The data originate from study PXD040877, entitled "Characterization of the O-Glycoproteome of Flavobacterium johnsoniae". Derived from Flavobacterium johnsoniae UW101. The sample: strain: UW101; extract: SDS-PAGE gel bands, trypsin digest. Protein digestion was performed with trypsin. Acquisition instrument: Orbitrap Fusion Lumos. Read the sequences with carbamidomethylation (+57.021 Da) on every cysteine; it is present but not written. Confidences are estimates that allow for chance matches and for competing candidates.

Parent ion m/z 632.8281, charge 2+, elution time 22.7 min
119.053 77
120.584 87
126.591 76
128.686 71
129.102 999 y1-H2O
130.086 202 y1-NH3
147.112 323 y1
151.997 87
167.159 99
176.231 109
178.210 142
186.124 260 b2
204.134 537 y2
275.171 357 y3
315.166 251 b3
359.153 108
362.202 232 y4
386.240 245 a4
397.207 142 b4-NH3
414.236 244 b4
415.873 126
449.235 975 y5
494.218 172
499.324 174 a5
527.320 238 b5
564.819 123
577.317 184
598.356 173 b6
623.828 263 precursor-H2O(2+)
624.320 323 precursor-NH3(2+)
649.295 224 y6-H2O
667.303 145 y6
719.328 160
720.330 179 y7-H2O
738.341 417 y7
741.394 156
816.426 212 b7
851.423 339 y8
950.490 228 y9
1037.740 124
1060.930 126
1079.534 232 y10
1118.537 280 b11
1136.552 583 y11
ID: KGEVIAW[Dioxidation]SSAGK (prob. 0.90)
Modifications: dioxidation on W7
Calculated monoisotopic mass: 1263.6459 Da
Error: -3.4 ppm
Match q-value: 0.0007
From protein: Small ribosomal subunit protein uS11 (rpsK, A5FN17)
Residues: 36-47
Taxon: Flavobacterium johnsoniae
Stretches of unproven order: none